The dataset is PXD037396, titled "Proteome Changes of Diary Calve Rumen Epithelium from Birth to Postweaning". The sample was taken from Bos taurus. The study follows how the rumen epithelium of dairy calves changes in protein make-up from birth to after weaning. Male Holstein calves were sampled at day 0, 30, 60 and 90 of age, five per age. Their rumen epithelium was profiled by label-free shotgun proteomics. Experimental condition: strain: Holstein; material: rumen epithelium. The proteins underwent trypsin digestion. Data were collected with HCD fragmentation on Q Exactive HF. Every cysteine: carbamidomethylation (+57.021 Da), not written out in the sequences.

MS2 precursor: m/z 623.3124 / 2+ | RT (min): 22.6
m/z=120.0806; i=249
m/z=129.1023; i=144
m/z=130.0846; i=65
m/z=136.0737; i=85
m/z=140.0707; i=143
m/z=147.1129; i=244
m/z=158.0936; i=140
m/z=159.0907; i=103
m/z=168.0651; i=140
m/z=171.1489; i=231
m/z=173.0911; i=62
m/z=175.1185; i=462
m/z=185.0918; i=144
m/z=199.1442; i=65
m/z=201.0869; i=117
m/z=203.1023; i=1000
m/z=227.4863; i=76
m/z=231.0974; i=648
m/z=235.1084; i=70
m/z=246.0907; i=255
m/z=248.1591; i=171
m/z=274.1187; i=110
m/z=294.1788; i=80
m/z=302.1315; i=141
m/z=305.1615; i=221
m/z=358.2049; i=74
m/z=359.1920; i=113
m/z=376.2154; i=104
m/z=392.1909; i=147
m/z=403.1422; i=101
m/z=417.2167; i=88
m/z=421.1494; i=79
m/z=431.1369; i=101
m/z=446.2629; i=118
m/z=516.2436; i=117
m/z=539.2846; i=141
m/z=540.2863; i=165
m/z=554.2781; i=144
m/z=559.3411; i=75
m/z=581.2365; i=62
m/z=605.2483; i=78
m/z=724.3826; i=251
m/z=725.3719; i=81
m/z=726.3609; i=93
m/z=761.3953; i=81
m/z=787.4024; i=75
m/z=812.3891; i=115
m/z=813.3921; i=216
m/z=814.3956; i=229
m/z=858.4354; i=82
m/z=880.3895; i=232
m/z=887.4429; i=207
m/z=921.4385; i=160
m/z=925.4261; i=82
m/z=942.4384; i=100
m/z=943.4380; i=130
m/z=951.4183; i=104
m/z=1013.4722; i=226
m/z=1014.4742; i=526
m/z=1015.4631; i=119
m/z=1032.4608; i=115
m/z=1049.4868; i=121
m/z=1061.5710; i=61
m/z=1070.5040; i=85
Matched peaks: y1 (175.1185) | y4 (417.2167) | y5 (554.2781) | y7 (724.3826) | y8 (887.4429) | b2 (246.0907) | b9 (943.4380) | y1-NH3 (158.0936) | b9-H2O (925.4261) | imm(Y) (136.0737)
Best candidate: MNLYGLHGGQR
Conf.: 0.99
Alternatives: -
Chemical formula: C53H84N18O15S | Calculated mass: 1244.6084 Da | Precursor error: +1.5 ppm | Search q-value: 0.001
Likely interfering peptide: TEAESWYQTK/2 at m/z 621.79, with y1 (147.1129) | b2 (231.0974) | y2 (248.1591) | b3 (302.1315) | y3 (376.2154) | y4 (539.2846) | y6 (812.3891)